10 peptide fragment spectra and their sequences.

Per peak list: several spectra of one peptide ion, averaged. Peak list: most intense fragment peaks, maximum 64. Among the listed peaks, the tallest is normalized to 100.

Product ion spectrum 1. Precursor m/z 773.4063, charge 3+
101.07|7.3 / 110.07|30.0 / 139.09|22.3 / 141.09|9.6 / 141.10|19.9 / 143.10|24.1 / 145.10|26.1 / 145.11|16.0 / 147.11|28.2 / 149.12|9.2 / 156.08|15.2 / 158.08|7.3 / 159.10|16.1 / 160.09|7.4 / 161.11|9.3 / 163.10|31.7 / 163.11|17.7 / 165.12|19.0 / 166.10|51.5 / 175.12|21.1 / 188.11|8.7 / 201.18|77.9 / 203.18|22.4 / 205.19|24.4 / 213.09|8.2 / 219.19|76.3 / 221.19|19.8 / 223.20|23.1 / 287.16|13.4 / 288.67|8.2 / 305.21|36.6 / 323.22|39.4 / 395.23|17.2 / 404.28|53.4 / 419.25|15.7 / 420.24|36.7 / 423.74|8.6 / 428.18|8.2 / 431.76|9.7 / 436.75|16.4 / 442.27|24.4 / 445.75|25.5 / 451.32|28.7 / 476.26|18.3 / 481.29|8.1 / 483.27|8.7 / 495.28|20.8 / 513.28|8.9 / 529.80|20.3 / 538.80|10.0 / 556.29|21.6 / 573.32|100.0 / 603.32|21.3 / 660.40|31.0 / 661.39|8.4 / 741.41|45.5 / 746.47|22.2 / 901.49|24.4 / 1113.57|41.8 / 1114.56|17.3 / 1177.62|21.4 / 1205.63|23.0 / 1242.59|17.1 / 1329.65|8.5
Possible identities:
- (itraq8)-RDVNTVSEPDSQIPPGFR (very strong, 99%)
Molecular formula: C93[13C]7H160N29[15N]O33
Theoretical neutral mass: 2317.1969 Da
Bonds covered: 10 of 17
What each peak is:
101.07  imm Q
175.12  y1
287.16  y5++
288.67  b2++
305.21  whole tag
395.23  b4++
428.18  int(PDSQ)
436.75  b5-H2O++
445.75  b5++
476.26  y4
495.28  b6++
529.80  b7-H2O++
538.80  b7++
556.29  y5-NH3
573.32  y5
603.32  b8++
901.49  y8
1113.57  y10
1114.56  y10 13C
1205.63  b8
1242.59  y11
1329.65  y12

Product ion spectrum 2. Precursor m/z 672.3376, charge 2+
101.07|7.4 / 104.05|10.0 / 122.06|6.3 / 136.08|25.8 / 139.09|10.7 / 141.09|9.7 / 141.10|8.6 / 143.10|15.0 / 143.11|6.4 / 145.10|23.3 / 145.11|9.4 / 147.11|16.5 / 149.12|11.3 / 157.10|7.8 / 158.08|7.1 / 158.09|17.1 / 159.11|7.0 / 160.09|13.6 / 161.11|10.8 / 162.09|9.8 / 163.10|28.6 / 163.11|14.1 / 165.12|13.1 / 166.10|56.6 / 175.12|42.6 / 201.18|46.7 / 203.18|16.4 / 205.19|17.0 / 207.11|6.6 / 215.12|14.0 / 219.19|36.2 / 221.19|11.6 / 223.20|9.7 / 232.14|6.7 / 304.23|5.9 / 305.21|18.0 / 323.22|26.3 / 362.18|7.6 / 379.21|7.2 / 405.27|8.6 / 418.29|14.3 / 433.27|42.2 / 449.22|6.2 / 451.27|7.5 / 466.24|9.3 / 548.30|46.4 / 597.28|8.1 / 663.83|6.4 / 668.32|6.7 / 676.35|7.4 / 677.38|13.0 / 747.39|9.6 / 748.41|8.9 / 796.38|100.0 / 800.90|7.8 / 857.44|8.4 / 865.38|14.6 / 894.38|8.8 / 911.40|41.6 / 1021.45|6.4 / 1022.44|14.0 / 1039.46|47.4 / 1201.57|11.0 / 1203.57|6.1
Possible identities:
- (itraq8)-QN(deam)GAAMSFGR (very strong, 99%)
Molecular formula: C49[13C]7H90N17[15N]O18S
Theoretical neutral mass: 1342.6606 Da
Bonds covered: 8 of 9
What each peak is:
101.07  imm Q
104.05  imm M
158.09  y1-NH3
175.12  y1
215.12  y2-NH3
232.14  y2
305.21  whole tag
362.18  y3-NH3
379.21  y3
405.27  a1
433.27  b1
449.22  y4-NH3
466.24  y4
548.30  b2
597.28  y5
663.83  parent-NH3++
668.32  y6
676.35  b4
747.39  b5
796.38  y8
894.38  y9-NH3
911.40  y9

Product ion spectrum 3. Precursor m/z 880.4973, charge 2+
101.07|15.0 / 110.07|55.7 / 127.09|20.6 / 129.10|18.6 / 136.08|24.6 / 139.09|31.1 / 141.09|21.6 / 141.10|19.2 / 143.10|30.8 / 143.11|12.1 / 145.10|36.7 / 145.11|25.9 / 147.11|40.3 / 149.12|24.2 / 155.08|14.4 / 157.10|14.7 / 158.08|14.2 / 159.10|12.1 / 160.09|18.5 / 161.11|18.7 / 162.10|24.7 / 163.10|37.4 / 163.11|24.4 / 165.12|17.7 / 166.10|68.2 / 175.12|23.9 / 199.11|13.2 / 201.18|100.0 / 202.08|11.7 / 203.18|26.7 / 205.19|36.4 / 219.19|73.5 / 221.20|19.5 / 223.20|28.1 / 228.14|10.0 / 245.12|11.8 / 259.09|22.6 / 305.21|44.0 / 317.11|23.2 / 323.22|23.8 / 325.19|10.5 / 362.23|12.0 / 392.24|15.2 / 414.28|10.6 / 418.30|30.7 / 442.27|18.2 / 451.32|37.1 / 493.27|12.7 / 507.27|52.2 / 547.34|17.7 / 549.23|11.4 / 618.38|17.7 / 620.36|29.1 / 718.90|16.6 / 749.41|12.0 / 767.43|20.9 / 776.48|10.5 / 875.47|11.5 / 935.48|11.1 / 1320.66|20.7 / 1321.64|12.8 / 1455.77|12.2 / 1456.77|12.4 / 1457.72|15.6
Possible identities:
- (itraq8)-LEAMEGVQFK(itraq8) (strong, 90%)
Molecular formula: C65[13C]14H130N18[15N]2O22S
Theoretical neutral mass: 1758.9800 Da
Bonds covered: 5 of 9
What each peak is:
101.07  imm Q
305.21  whole tag
418.30  b1
451.32  y1
547.34  b2
618.38  b3
935.48  b6

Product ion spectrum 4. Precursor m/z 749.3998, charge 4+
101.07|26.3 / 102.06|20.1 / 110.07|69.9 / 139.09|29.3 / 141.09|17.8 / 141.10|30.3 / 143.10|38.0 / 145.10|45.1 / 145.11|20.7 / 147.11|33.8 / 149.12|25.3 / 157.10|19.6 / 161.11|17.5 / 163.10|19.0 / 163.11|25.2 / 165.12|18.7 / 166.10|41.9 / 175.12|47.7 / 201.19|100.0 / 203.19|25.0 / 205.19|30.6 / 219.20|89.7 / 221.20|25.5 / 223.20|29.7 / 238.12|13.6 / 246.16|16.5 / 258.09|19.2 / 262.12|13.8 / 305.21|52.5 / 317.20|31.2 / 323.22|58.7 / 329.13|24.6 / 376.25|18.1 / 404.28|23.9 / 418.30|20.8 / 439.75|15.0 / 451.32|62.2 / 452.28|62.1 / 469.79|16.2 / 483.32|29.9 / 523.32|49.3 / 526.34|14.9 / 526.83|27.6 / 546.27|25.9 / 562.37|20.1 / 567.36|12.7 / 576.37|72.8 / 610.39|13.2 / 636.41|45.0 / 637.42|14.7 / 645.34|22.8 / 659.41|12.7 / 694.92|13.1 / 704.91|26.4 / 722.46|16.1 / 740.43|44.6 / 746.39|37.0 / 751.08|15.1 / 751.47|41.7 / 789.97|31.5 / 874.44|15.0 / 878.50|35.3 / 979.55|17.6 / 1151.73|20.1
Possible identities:
- (itraq8)-LK(itraq8)DSVPC(cam)AVIEGDQQTVNDAAR (very strong, 99%)
Molecular formula: C112[13C]14H212N36[15N]2O43S
Theoretical neutral mass: 2993.5702 Da
Bonds covered: 14 of 21
What each peak is:
101.07  imm Q
102.06  imm E
175.12  y1
246.16  y2
305.21  whole tag
317.20  y3
329.13  int(PC(cam)A)
418.30  b1
483.32  b3++
526.83  b4++
546.27  y5
567.36  b5-H2O++
576.37  b5++
645.34  y6
704.91  b7++
740.43  b8++
746.39  y7
789.97  b9++
874.44  y8
1151.73  b5

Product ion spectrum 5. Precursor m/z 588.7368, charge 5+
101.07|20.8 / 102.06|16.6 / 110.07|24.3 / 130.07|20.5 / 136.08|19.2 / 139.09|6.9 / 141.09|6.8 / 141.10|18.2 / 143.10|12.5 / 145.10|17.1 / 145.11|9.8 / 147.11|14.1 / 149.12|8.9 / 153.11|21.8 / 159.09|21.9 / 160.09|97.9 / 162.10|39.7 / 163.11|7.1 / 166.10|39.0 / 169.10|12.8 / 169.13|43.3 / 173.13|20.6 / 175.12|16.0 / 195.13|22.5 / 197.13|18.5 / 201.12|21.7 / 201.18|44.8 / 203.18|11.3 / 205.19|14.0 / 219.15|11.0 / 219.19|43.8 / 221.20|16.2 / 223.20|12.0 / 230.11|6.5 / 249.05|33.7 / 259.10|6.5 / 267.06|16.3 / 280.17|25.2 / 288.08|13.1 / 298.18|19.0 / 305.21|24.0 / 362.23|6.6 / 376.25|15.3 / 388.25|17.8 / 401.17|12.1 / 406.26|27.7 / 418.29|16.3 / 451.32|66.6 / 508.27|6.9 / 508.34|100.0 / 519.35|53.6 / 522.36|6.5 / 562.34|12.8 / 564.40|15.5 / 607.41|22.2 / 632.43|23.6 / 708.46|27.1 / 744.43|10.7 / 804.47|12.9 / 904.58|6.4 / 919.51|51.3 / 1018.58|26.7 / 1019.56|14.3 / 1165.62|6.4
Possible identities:
- (itraq8)-TIIGDDVFVGSDTQLVAPVTVGK(itraq8) (very strong, 99%)
Molecular formula: C118[13C]14H219N31[15N]2O41
Theoretical neutral mass: 2938.6477 Da
Bonds covered: 11 of 22
What each peak is:
101.07  imm Q
280.17  int(PVT-H2O)
288.08  int(GDD)
298.18  int(PVT)
305.21  whole tag
401.17  int(IGDD)
406.26  b1
451.32  y1
508.34  y2
519.35  b2
607.41  y3
632.43  b3
708.46  y4
804.47  b5
904.58  y6
919.51  b6
1018.58  b7

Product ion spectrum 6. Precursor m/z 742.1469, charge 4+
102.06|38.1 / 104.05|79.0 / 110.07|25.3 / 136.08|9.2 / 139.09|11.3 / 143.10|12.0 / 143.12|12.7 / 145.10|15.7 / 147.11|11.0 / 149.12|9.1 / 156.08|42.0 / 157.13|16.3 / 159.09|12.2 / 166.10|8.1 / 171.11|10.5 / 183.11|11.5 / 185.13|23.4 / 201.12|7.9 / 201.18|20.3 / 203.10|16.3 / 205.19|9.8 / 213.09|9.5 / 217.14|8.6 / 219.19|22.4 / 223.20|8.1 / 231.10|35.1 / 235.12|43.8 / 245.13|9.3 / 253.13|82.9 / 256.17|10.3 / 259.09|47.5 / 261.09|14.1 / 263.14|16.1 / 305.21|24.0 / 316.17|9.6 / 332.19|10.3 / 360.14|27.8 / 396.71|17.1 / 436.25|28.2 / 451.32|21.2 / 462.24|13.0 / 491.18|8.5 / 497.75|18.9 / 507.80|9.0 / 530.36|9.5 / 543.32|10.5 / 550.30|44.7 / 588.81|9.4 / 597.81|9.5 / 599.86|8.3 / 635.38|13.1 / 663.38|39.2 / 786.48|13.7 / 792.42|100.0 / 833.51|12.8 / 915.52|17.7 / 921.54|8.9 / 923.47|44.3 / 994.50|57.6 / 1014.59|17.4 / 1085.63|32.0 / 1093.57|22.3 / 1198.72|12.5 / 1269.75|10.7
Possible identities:
- (itraq8)-MNLEMAVTEEMLAIAVETK(itraq8)PH (very strong, 99%)
Molecular formula: C115[13C]14H217N31[15N]2O39S3
Theoretical neutral mass: 2964.5584 Da
Bonds covered: 15 of 20
What each peak is:
102.06  imm E
104.05  imm M
110.07  imm H
143.12  int(AV-CO)
156.08  y1
157.13  int(LA-CO)
171.11  int(AV)
183.11  int(VT-H2O)
185.13  int(LA)
201.12  int(VT)
203.10  int(TE-CO)
213.09  int(TE-H2O)
217.14  int(ML-CO)
231.10  int(TE)
235.12  y2-H2O
245.13  int(ML)
253.13  y2
256.17  int(AIA)
259.09  int(EE)
261.09  int(EM)
305.21  whole tag
316.17  int(MLA)
360.14  int(TEE)
436.25  b1
491.18  int(TEEM)
507.80  y6++
530.36  int(K(itraq8)P)
543.32  y7++
550.30  b2
599.86  y8++
635.38  y9++
663.38  b3
786.48  y4
792.42  b4
915.52  y5
923.47  b5
994.50  b6
1014.59  y6
1085.63  y7
1093.57  b7
1198.72  y8
1269.75  y9

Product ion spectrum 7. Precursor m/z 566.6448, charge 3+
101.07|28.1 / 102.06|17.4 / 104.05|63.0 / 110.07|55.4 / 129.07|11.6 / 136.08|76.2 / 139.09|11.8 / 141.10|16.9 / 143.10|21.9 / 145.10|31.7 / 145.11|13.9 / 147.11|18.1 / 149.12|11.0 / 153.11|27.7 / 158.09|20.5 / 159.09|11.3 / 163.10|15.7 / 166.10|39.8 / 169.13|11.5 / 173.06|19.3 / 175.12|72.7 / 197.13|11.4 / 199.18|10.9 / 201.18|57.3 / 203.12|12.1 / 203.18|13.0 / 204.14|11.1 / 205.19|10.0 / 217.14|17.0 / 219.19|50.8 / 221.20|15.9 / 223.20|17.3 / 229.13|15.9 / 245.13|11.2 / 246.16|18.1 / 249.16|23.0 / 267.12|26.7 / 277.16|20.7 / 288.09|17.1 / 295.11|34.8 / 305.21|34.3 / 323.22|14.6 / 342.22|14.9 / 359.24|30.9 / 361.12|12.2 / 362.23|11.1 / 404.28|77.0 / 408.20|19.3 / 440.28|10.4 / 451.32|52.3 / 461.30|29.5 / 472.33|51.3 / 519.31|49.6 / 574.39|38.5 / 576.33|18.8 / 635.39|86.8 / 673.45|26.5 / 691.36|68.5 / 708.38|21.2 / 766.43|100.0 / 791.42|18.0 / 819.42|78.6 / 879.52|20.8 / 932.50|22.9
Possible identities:
- (itraq8)-VDGDQIMYIIAR (very strong, 99%)
Molecular formula: C68[13C]7H124N19[15N]O22S
Theoretical neutral mass: 1696.9125 Da
Bonds covered: 11 of 11
What each peak is:
101.07  imm Q
104.05  imm M
136.08  imm Y
158.09  y1-NH3
173.06  int(DG)
175.12  y1
217.14  int(IM-CO)
229.13  y2-NH3
245.13  int(IM)
246.16  y2
249.16  int(YI-CO)
267.12  int(MY-CO)
277.16  int(YI)
288.09  int(DGD)
295.11  int(MY)
305.21  whole tag
342.22  y3-NH3
359.24  y3
404.28  b1
408.20  int(IMY)
472.33  y4
519.31  b2
576.33  b3
635.39  y5
691.36  b4
766.43  y6
791.42  a5
819.42  b5
879.52  y7
932.50  b6

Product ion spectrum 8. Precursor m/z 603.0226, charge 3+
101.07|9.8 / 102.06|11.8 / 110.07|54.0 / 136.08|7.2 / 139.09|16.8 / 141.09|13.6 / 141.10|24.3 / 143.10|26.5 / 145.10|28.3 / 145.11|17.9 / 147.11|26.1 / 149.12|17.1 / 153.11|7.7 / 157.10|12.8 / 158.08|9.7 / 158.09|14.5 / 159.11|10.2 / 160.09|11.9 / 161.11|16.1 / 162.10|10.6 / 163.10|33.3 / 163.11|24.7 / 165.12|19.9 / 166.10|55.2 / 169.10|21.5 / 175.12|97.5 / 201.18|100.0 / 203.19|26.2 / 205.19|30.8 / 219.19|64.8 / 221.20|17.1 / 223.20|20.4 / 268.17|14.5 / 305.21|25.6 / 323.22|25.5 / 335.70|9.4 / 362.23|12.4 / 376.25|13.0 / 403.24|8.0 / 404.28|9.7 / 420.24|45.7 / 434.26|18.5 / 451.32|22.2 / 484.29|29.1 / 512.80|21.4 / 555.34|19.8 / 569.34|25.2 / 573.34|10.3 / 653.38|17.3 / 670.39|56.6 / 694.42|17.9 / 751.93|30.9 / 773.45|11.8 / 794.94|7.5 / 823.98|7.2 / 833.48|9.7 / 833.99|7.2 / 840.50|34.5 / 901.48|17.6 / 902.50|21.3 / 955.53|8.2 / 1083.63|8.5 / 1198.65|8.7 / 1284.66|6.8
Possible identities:
- (itraq8)-N(deam)K(itraq8)DGIPAVVER (very strong, 99%)
Molecular formula: C65[13C]14H135N21[15N]2O24
Theoretical neutral mass: 1806.0461 Da
Bonds covered: 9 of 10
What each peak is:
102.06  imm E
158.09  y1-NH3
175.12  y1
268.17  int(GIP)
305.21  whole tag
335.70  y6++
403.24  y3
420.24  b1
484.29  b3++
512.80  b4++
569.34  b5++
573.34  y5
653.38  b7++
670.39  y6
694.42  y10++
840.50  y8
955.53  y9

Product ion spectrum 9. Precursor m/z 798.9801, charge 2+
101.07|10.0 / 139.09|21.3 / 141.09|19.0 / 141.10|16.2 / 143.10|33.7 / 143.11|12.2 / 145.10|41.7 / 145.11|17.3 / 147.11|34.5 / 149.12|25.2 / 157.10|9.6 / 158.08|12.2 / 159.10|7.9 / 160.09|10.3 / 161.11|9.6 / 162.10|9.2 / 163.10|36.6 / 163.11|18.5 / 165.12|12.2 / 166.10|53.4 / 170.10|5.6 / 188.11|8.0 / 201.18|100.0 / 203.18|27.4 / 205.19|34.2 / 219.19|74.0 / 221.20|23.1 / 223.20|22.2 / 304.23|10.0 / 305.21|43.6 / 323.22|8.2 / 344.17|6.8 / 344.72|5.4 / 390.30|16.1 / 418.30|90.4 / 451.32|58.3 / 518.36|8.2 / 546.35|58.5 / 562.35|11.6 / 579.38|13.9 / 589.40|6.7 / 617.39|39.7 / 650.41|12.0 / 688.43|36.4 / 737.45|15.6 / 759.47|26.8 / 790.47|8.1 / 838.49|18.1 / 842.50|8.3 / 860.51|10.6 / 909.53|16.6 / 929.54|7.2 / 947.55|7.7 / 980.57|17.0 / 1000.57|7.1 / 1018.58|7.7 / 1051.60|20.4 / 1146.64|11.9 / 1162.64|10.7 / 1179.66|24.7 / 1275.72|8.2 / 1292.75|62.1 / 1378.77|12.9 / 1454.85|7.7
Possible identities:
- (itraq8)-LQAAATSAQK(itraq8) (very strong, 99%)
Molecular formula: C55[13C]14H121N19[15N]2O21
Theoretical neutral mass: 1595.9456 Da
Bonds covered: 9 of 9
What each peak is:
101.07  imm Q
305.21  whole tag
390.30  a1
418.30  b1
451.32  y1
518.36  a2
546.35  b2
562.35  y2-NH3
579.38  y2
589.40  a3
617.39  b3
650.41  y3
688.43  b4
737.45  y4
759.47  b5
790.47  parent-NH3++
838.49  y5
842.50  b6-H2O
860.51  b6
909.53  y6
929.54  b7-H2O
947.55  b7
980.57  y7
1000.57  b8-H2O
1018.58  b8
1051.60  y8
1146.64  b9
1162.64  y9-NH3
1179.66  y9

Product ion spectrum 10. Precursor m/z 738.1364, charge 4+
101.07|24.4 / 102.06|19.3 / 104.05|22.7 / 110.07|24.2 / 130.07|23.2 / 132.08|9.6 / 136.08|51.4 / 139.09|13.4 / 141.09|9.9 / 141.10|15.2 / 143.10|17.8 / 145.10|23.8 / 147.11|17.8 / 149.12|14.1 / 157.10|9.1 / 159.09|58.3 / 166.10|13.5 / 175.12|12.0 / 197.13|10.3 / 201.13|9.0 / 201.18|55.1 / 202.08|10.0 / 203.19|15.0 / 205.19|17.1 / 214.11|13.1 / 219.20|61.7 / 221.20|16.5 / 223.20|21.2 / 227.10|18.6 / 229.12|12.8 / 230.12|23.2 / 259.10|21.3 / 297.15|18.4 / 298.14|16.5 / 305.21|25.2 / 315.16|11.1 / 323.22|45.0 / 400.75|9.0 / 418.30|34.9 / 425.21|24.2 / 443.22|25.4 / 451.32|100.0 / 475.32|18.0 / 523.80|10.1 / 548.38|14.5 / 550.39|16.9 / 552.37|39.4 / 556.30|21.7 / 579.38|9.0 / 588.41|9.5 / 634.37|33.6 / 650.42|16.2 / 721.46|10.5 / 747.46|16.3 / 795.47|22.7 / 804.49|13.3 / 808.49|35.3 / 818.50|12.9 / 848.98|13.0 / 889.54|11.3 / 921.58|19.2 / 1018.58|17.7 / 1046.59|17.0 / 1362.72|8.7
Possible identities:
- (itraq8)-LSELGNQYSNNVLDATMGWTK(itraq8) (strong, 90%)
Molecular formula: C115[13C]14H205N33[15N]2O41S
Theoretical neutral mass: 2948.5163 Da
Bonds covered: 8 of 20
What each peak is:
101.07  imm Q
102.06  imm E
104.05  imm M
136.08  imm Y
159.09  imm W
305.21  whole tag
418.30  b1
451.32  y1
552.37  y2
634.37  b3
747.46  b4
795.47  y4
804.49  b5
1018.58  a7
1046.59  b7

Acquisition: The sample was prepared from Escherichia coli. Fragmented by HCD.